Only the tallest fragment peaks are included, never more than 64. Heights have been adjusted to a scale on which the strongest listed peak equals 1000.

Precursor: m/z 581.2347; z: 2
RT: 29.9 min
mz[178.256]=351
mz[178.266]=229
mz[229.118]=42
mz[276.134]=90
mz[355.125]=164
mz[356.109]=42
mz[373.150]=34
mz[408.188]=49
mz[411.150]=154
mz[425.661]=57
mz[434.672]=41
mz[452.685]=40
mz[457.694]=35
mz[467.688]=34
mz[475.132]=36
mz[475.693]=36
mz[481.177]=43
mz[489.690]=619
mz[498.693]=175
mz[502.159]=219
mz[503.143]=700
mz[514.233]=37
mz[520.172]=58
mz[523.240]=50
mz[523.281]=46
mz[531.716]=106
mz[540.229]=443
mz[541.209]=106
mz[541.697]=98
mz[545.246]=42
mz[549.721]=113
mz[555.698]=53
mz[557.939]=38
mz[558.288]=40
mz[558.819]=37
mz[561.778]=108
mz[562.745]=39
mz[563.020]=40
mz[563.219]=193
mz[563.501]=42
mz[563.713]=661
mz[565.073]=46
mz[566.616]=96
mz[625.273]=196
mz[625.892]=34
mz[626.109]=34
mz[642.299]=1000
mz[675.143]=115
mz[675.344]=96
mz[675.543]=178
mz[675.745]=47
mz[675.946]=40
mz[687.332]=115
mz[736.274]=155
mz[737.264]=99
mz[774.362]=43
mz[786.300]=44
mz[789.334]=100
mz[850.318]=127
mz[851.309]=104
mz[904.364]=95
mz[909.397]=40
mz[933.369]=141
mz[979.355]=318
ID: QEDM[Oxidation]PHNQF
Assignment confidence: near certain
Other candidates: none in contention
Modifications: oxidation on M4
Theoretical neutral mass: 1160.4557 Da
Precursor mass error: -0.7 ppm
Share of listed intensity explained: 51%
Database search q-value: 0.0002
Species: Homo sapiens
Identified fragments: 276.134 = y2-H2O | 355.125 = b3-H2O | 356.109 = b3-NH3 | 408.188 = y3 | 425.661 = b7-H2O++ | 434.672 = b7++ | 452.685 = y7++ | 489.690 = b8-H2O++ | 498.693 = b8++ | 502.159 = b4-H2O | 503.143 = b4-NH3 | 520.172 = b4 | 545.246 = y4 | 625.273 = y5-NH3 | 642.299 = y5 | 736.274 = b6-H2O | 737.264 = b6-NH3 | 789.334 = y6 | 850.318 = b7-H2O | 851.309 = b7-NH3 | 904.364 = y7 | 979.355 = b8-NH3

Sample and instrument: organism=Homo sapiens. Enzyme field: none; sample not digested. Spectra from Orbitrap Fusion Lumos, fragmentation method CID.